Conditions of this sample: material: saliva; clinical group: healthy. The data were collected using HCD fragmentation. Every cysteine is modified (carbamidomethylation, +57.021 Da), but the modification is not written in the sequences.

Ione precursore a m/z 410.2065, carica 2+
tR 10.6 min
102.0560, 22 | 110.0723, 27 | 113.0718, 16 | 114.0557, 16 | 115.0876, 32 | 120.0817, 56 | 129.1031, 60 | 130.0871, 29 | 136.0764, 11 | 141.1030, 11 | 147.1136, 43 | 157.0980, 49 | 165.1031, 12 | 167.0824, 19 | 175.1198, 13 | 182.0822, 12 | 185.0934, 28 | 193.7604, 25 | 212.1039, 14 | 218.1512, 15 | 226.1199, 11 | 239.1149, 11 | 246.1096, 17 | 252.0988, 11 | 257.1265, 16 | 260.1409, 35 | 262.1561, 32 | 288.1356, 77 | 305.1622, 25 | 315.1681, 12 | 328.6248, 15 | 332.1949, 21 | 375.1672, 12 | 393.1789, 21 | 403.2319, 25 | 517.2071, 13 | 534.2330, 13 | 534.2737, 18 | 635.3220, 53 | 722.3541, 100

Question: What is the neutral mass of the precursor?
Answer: That works out to 818.398 Da: (m/z − 1.00728) × 2.

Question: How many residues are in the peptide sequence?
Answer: 8 residues long.

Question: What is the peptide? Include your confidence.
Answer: {"PSTMANAK": "99%"}

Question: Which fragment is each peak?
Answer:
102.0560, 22 [n/a] | 110.0723, 27 [n/a] | 113.0718, 16 [n/a] | 114.0557, 16 [n/a] | 115.0876, 32 [n/a] | 120.0817, 56 [n/a] | 129.1031, 60 [y_1-H2O+] | 130.0871, 29 [y_1-NH3+] | 136.0764, 11 [n/a] | 141.1030, 11 [n/a] | 147.1136, 43 [y_1+] | 157.0980, 49 [a_2+] | 165.1031, 12 [n/a] | 167.0824, 19 [b_2-H2O+] | 175.1198, 13 [n/a] | 182.0822, 12 [n/a] | 185.0934, 28 [b_2+] | 193.7604, 25 [n/a] | 212.1039, 14 [n/a] | 218.1512, 15 [y_2+] | 226.1199, 11 [n/a] | 239.1149, 11 [n/a] | 246.1096, 17 [n/a] | 252.0988, 11 [n/a] | 257.1265, 16 [int(ANA)] | 260.1409, 35 [n/a] | 262.1561, 32 [n/a] | 288.1356, 77 [n/a] | 305.1622, 25 [n/a] | 315.1681, 12 [y_3-NH3+] | 328.6248, 15 [n/a] | 332.1949, 21 [y_3+] | 375.1672, 12 [n/a] | 393.1789, 21 [n/a] | 403.2319, 25 [y_4+] | 517.2071, 13 [n/a] | 534.2330, 13 [n/a] | 534.2737, 18 [y_5+] | 635.3220, 53 [y_6+] | 722.3541, 100 [y_7+]

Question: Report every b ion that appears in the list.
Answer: b2.

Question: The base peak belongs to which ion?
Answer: Peak at m/z 722.3541, assigned y_7+: the last 7 residues (STMANAK), charge 1+.

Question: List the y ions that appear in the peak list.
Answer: y1, y2, y3, y4, y5, y6 and y7.